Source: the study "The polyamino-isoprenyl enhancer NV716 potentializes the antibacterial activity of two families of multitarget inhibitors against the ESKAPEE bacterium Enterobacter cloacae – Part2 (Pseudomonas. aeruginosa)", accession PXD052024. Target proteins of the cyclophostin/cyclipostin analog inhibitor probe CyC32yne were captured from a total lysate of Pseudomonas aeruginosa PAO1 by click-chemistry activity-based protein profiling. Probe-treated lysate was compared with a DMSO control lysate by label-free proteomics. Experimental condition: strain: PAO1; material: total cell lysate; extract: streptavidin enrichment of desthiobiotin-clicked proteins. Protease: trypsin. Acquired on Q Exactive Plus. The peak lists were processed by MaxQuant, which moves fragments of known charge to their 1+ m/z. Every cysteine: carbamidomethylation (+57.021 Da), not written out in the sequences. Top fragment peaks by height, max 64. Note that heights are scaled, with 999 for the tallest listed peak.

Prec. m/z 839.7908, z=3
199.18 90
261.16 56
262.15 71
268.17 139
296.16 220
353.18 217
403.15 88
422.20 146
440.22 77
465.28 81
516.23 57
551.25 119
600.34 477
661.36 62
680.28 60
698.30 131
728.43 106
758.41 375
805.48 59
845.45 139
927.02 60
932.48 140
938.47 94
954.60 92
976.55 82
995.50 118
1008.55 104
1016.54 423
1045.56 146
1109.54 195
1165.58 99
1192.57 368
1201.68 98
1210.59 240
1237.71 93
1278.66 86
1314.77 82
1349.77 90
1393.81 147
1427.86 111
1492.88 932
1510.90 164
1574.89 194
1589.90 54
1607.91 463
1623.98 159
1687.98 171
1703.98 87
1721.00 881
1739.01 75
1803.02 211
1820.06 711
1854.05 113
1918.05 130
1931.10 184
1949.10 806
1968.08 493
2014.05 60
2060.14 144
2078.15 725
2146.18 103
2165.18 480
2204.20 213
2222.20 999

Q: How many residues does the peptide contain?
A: Residues: 23.

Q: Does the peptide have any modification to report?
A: Yes. The peptide carries the following: cyclisation to pyroglutamate on the N-terminus.

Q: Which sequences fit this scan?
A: (-17.03)-QAIGSEEVIDVRPADLIKPELNK
Confidence: 0.99
Competing matches: n/a

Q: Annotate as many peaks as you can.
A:
y2: 261.16
a3: 268.17
b3: 296.16
b4: 353.18
int GSEE: 403.15
b5-H2O: 422.20
b5: 440.22
b6-H2O: 551.25
y5: 600.34
b7-H2O: 680.28
b7: 698.30
y6: 728.43
y8: 954.60
y11: 1237.71
y12: 1393.81
y13: 1492.88
y14-H2O: 1589.90
y14: 1607.91
y15-NH3: 1703.98
y15: 1721.00
y16: 1820.06
y17-H2O: 1931.10
y17: 1949.10
y18-H2O: 2060.14
y18: 2078.15
y19: 2165.18
y20-H2O: 2204.20
y20: 2222.20

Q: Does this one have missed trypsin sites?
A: No missed sites.

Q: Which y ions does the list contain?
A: y2, y5, y6, y8, y11, y12, y13, y14, y15, y16, y17, y18, y19 and y20.